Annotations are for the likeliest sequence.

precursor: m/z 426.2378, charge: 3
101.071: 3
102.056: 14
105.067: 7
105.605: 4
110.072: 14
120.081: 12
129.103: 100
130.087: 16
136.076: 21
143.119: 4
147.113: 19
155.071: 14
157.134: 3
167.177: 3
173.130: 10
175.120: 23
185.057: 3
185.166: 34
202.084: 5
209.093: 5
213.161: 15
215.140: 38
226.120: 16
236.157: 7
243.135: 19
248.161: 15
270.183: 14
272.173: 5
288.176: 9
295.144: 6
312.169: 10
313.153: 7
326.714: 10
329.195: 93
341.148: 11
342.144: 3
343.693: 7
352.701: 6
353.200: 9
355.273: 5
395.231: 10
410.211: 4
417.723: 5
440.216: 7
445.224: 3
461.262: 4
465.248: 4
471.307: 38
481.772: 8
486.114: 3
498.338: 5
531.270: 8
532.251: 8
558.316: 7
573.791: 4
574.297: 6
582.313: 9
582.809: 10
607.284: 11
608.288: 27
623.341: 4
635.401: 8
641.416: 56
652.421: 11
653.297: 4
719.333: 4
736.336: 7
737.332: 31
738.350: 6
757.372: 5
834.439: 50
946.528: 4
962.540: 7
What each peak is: 147.113 [y1 +K], 248.161 [y2 +T], 395.231 [y3 +F], 623.341 [y5 +EV], 834.439 [y7 +PN], 417.723 [y7²⁺], 962.540 [y8 +K], 481.772 [y8²⁺], 582.313 [y10²⁺ +SN], 129.103 [y1-H2O], 130.087 [y1-NH3], 573.791 [y10-NH3²⁺], 173.130 [a2], 102.056 [imm(E)], 120.081 [imm(F)]
Likeliest peptide: ISNKPNEVFTK (0.99)
Theoretical neutral mass: 1275.6823 Da | Precursor error: +7.2 ppm | Matched intensity: 28% | Cleavages seen: 7 of 10 | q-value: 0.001 | Termini: one end was not made by the enzyme | Residues the ladder does not order: S2-N3, P5-N6, E7-V8

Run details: Organism: Saccharomyces cerevisiae. Experimental condition: material: mitochondria; genotype: wild type; method: Orbitrap Exploris 480, DDA positive mode. Cleaved with trypsin. Fragmented using HCD.